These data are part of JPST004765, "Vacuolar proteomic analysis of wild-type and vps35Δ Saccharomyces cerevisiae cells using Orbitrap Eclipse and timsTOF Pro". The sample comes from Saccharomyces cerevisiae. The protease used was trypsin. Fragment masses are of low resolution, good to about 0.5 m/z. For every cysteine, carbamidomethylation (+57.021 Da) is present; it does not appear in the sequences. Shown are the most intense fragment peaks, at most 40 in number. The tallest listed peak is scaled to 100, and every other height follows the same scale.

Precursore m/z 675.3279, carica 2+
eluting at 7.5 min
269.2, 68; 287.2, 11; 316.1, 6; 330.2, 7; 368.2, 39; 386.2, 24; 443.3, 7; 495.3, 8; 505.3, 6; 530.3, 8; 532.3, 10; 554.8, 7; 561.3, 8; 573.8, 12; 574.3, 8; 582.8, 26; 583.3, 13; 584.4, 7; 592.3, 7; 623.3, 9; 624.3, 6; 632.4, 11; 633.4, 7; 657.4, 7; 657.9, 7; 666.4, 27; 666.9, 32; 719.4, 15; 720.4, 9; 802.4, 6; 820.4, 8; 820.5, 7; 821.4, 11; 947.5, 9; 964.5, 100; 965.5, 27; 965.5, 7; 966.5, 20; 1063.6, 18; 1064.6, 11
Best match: NATVGSTSEVEQK
Posterior probability: 99%
PTMs: none | Precursor mass error: -4.3 ppm | Share of listed intensity explained: 70% | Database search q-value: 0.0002 | From protein: Phosphoenolpyruvate carboxykinase (ATP) (PCK1, P10963) | Location: 7-19 | Protein's organism: Saccharomyces cerevisiae | Neutral mass: 1348.641 Da | Stretches of unproven order: N1-A2, E9-K13
Labelled peaks: 269.2: b3-H2O | 287.2: b3 | 368.2: b4-H2O | 386.2: b4 | 443.3: b5 | 530.3: b6 | 532.3: y10++ | 573.8: y11-H2O++ | 582.8: y11++ | 632.4: y5 | 666.4: p-H2O++ | 719.4: y6 | 720.4: y6 isotope | 802.4: y7-H2O | 820.4: y7 | 947.5: y9-NH3 | 964.5: y9 | 965.5: y9 isotope | 1063.6: y10 | 1064.6: y10 isotope